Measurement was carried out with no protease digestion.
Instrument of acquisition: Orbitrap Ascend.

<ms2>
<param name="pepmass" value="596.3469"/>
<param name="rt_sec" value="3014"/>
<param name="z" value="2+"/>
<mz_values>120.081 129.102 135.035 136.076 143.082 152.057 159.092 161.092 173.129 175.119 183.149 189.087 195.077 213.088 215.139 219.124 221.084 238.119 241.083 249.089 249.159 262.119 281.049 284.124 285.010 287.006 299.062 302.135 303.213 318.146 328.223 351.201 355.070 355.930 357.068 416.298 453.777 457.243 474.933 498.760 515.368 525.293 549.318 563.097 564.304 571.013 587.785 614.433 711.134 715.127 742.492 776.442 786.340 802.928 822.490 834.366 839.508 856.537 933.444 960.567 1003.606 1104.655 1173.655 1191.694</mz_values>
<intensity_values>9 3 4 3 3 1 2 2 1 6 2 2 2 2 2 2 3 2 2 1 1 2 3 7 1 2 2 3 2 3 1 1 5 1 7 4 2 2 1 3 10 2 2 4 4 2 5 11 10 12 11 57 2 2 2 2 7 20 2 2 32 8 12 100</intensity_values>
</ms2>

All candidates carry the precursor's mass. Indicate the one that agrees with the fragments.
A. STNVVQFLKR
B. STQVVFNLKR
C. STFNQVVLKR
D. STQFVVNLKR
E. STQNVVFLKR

C fits best. A count of matched b and y ions gives 6 for A, 6 for B, 10 for C, 6 for D and 6 for E.

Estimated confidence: confident
Peaks accounted for:
  120.08 imm F
  161.09 a2
  175.12 y1
  189.09 b2
  303.21 y2
  318.15 b3-H2O
  416.30 y3
  515.37 y4
  614.43 y5
  742.49 y6
  839.51 y7-NH3
  856.54 y7
  1003.61 y8
  1104.66 y9